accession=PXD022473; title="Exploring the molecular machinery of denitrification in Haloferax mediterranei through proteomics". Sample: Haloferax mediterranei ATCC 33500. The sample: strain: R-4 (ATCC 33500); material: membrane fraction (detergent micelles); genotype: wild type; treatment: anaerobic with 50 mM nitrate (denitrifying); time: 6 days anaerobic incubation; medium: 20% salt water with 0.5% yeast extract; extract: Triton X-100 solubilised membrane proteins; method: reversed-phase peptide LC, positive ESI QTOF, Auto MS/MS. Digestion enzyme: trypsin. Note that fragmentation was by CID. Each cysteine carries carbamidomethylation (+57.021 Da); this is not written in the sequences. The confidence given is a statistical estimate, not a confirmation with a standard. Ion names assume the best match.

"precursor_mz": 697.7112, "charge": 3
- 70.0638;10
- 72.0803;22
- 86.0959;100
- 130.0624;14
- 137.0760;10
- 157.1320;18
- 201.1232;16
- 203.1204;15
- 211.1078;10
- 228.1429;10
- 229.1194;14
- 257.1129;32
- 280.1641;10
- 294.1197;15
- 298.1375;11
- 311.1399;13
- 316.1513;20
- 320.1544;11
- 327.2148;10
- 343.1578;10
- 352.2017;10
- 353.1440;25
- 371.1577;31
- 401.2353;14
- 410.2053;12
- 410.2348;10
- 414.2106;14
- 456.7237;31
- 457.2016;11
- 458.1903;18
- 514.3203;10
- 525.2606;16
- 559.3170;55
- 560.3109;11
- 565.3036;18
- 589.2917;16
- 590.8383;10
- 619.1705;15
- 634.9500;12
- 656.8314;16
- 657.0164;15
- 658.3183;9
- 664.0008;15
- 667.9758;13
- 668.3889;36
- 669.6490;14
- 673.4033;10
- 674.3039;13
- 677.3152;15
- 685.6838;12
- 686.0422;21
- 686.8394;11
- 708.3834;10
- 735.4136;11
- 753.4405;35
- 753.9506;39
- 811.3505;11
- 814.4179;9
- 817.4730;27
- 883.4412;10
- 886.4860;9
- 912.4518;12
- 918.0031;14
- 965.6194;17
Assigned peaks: imm. P (70.0638) | imm. V (72.0803) | imm. L/I (86.0959) | int. SL (201.1232) | a2 (229.1194) | b2 (257.1129) | y5²⁺ (280.1641) | int. GLR (327.2148) | a3 (343.1578) | b3-H2O (353.1440) | b3 (371.1577) | b8²⁺ (456.7237) | b4 (458.1903) | y5 (559.3170) | y12²⁺ (668.3889) | y14²⁺ (753.4405) | y15²⁺ (817.4730) | y8 (886.4860) | b8 (912.4518) | y17²⁺ (918.0031)
Possible peptides:
1. [+27.9949]-DLNSQGLRPPVDVLPSLSR (30%)